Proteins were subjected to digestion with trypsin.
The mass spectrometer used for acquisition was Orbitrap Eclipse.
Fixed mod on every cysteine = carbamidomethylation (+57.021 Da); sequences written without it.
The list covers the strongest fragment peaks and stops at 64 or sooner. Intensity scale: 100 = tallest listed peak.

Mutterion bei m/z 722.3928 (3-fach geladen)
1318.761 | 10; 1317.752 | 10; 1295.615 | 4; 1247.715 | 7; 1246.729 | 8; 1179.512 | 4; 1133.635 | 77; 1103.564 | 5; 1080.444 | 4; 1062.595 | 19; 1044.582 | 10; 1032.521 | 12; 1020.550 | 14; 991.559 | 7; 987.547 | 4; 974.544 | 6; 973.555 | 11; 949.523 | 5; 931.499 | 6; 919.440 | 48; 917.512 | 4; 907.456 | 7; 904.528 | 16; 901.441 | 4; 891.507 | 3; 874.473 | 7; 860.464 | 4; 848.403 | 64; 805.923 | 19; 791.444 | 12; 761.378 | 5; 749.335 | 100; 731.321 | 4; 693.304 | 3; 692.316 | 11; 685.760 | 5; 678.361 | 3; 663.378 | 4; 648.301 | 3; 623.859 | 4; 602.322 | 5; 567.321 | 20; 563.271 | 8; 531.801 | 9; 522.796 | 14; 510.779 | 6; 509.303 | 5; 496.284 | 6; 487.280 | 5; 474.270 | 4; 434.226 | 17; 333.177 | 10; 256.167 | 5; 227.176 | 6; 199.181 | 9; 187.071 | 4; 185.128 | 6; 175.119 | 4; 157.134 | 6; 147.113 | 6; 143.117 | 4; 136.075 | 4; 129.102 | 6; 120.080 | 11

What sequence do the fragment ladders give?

For precursor m/z 722.3928 and charge 3+: neutral mass 2164.157 Da.

y series, reading in from the C-terminus, initial value water plus a proton (19.018):
y1 147.113: +128.095 = K
y? 333.177: +186.064 = a gap, perhaps W, or A + D, or E + G
y? 434.226: +101.049 = T
y? 563.271: +129.045 = E
y? 692.316: +129.045 = E
y? 749.335: +57.019 = G
y? 848.403: +99.068 = V
y? 919.440: +71.037 = A
y? 1032.521: +113.081 = L/I
y? 1103.564: +71.043 = A
The gap from the last y ion to the whole peptide (MH+) is 1061.60, which corresponds to a gap, left open

For the b series, read from the N-terminus and start from a proton (1.007):
b2 227.176: +226.169 = possibly L/I + L/I
b? 663.378: +436.202 = a gap, left open
b? 791.444: +128.066 = a gap, perhaps Q, or A + G
b? 904.528: +113.084 = L/I
b? 991.559: +87.031 = S
b? 1062.595: +71.036 = A
b? 1133.635: +71.040 = A
b? 1246.729: +113.094 = L/I
b? 1317.752: +71.023 = A

What the steps support is (226.169 Da)(436.202 Da)(128.066 Da)LSAALAVGEET(186.064 Da)K; they leave the rest open. L is written for L/I.

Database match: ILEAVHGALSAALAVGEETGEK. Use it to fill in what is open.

The gap of 226.169 is IL, calculated 226.168.
The gap of 436.202 is EAVH, calculated 436.207.
The gap of 128.066 is GA, calculated 128.059.
The gap of 186.064 is GE, calculated 186.064.
Calculated mass 2164.138 Da; observed 2164.157 Da.

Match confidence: confident
Explained peaks: 147.113 -> y(1), 333.177 -> y(3), 434.226 -> y(4), 563.271 -> y(5), 692.316 -> y(6), 749.335 -> y(7), 848.403 -> y(8), 919.440 -> y(9), 1032.521 -> y(10), 1103.564 -> y(11), 227.176 -> b(2), 663.378 -> b(6), 791.444 -> b(8), 904.528 -> b(9), 991.559 -> b(10), 496.284 -> b(10)^2, 1062.595 -> b(11), 531.801 -> b(11)^2, 1133.635 -> b(12), 567.321 -> b(12)^2, 1246.729 -> b(13), 623.859 -> b(13)^2, 1317.752 -> b(14), 129.102 -> y(1)-H2O, 731.321 -> y(7)-H2O, 973.555 -> b(10)-H2O, 487.280 -> b(10)-H2O^2, 1044.582 -> b(11)-H2O, 522.796 -> b(11)-H2O^2, 199.181 -> a(2), 157.134 -> internal-AL-CO, 185.128 -> internal-AL, 187.071 -> internal-GE, 256.167 -> internal-AAL, 1318.761 -> b(14) M+1